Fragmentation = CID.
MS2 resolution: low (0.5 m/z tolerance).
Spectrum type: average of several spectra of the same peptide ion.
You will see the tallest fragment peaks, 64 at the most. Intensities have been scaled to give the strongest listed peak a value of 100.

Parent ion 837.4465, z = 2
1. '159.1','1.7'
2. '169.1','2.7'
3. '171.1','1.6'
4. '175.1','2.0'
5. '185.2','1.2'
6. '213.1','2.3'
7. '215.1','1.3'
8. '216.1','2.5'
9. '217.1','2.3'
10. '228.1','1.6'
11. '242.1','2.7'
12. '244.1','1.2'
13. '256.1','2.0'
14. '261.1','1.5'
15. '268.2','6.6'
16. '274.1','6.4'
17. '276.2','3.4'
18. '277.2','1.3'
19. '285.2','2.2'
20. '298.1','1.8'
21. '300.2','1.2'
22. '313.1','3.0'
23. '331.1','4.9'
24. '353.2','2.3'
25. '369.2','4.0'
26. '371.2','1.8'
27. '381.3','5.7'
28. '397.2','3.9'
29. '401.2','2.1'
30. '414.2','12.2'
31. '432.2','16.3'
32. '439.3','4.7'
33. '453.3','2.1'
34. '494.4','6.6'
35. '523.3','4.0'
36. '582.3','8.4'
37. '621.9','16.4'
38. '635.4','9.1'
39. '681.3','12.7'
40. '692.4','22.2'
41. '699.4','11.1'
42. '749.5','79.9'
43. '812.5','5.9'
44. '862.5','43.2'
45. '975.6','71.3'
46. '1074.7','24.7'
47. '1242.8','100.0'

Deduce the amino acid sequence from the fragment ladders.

Neutral mass 1672.878 Da (precursor m/z 837.4465, 2+).

Stepping through the y ions from the C-terminus, beginning from water plus a proton (19.018):
y1 175.1: +156.1 = R
y2 276.2: +101.1 = T
y3 439.3: +163.1 = Y
y5 635.4: +196.1 = maybe P + V; order not shown
y6 692.4: +57.0 = G
y7 749.5: +57.1 = G
y8 862.5: +113.0 = L/I
y9 975.6: +113.1 = L/I
y10 1074.7: +99.1 = V
y12 1242.8: +168.1 = maybe A + P; order not shown
From the end of the y ladder to the whole peptide (MH+): 431.1 = unidentified residues

The b series goes from the N-terminus, and its starting value is a proton (1.007):
b2 159.1: +158.1 = maybe A + S, or G + T; order not shown
b3 216.1: +57.0 = G
b4 331.1: +115.0 = D
b5 432.2: +101.1 = T
b ion 699.4: +267.2 = unidentified residues
b ion 812.5: +113.1 = L/I

Putting the steps together: <gap 158.1>GDT<gap 168.1>VLLGG<gap 196.1>YTR. This is not a full sequence. L is written for L/I.

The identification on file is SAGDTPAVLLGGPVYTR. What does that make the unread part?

SA weighs 158.069, for the gap of 158.1.
PA weighs 168.090, for the gap of 168.1.
PV weighs 196.121, for the gap of 196.1.
Total: 1672.878 Da calculated, 1672.878 Da from the precursor.

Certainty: high, 99%
Peak labels: y1 +R at 175.1 | y2 +T at 276.2 | y3 +Y at 439.3 | y5 +PV at 635.4 | y6 +G at 692.4 | y7 +G at 749.5 | y8 +L at 862.5 | y9 +L at 975.6 | y10 +V at 1074.7 | y12 +PA at 1242.8 | y12^2 at 621.9 | b2 +SA at 159.1 | b3 +G at 216.1 | b4 +D at 331.1 | b5 +T at 432.2 | b8 +PAV at 699.4 | b9 +L at 812.5 | b4-H2O at 313.1 | b5-H2O at 414.2 | b7-H2O at 582.3 | b8-H2O at 681.3